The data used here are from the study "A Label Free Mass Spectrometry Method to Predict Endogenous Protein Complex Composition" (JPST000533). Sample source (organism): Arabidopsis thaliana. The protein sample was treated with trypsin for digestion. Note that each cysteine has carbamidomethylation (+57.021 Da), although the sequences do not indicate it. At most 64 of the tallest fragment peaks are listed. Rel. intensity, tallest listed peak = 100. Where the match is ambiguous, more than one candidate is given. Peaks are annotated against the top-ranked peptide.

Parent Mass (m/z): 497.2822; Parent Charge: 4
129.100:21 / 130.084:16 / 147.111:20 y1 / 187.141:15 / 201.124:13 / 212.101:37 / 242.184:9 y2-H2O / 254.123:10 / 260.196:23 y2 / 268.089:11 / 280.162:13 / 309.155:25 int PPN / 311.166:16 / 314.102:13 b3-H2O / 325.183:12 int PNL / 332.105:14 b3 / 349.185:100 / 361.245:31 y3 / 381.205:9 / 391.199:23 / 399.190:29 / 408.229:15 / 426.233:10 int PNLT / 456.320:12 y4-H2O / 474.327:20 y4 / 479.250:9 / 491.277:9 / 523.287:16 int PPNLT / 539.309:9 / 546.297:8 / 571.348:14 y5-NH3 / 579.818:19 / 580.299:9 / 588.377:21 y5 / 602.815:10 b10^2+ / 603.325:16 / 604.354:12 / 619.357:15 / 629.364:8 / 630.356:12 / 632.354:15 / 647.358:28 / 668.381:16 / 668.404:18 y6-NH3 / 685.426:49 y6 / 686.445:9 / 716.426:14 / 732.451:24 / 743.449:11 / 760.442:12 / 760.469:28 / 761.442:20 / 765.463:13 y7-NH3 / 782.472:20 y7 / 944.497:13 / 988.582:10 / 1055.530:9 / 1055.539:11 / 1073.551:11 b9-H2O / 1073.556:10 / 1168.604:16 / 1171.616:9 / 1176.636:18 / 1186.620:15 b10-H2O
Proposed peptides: {"ESDIKNRFTLPPNLTLK": 0.99}
Mods: none; Elemental formula: C89H148N24O27; Calculated monoisotopic mass: 1985.0946 Da; Error: +2.6 ppm; Share of listed intensity explained: 34%; Cleavages seen: 8 of 16; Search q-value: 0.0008; Observed mass: 1985.100 Da